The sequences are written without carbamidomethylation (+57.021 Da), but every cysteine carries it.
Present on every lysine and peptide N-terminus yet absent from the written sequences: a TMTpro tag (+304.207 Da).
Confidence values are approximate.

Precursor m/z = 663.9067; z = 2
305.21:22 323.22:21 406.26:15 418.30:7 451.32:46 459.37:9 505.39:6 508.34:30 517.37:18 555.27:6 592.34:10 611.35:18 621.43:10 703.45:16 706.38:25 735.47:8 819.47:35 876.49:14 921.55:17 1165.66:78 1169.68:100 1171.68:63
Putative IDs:
1. IACGLGK	moderate
2. GASWLGK	very low
Annotated peaks for the first candidate:
305.21,whole tag
418.30,b1+
451.32,y1+
508.34,y2+
621.43,y3+
706.38,b4+
819.47,b5+
876.49,b6+

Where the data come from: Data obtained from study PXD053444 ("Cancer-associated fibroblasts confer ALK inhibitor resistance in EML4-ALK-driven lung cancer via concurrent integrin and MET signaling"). Biological source: Homo sapiens. Sample conditions: run type: fraction series; extract: whole proteome (no phospho-enrichment); tmt channels: vehicle (DMSO) or ALK inhibitor (AL1), monoculture or coculture with fibroblasts, 4 replicates each; fraction: 24. Proteins were cut into peptides with trypsin. Note that the instrument was Q Exactive.